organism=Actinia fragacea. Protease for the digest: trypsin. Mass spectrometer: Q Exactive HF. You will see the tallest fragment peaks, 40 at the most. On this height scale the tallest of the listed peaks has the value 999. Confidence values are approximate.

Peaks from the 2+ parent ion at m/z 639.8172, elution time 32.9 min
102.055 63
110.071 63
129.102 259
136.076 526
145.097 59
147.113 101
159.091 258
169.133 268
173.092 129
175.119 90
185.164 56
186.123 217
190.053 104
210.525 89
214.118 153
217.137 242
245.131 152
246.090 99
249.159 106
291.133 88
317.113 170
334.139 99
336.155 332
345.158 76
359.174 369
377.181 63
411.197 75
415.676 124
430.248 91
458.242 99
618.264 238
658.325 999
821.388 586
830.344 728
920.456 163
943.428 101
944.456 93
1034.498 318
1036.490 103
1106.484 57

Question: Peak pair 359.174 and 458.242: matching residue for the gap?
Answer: The residue matching the gap of 99.068 is valine (V), residue mass 99.068.

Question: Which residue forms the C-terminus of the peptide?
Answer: R, that is, arginine.

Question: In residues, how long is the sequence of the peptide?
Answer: 11 residues in total.

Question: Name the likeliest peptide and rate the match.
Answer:
1) LMNVYPNNTGR	99%

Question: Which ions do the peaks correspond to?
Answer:
Y immonium: 136.076
y1: 175.119
int(NV-CO): 186.123
int(NV): 214.118
a2: 217.137
b2: 245.131
int(MN): 246.090
int(MNV): 345.158
b3: 359.174
int(NVY): 377.181
y7++: 411.197
a4: 430.248
b4: 458.242
y6: 658.325
y7: 821.388
y8: 920.456
y9: 1034.498

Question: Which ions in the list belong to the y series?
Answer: y1, y6, y7, y8 and y9.

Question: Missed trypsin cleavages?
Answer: Zero.

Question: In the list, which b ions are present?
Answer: b2, b3 and b4.

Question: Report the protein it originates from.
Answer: Trichohyalin-like (LOC116294146, A0A6P8HY01, Actinia tenebrosa), residues 231 to 241.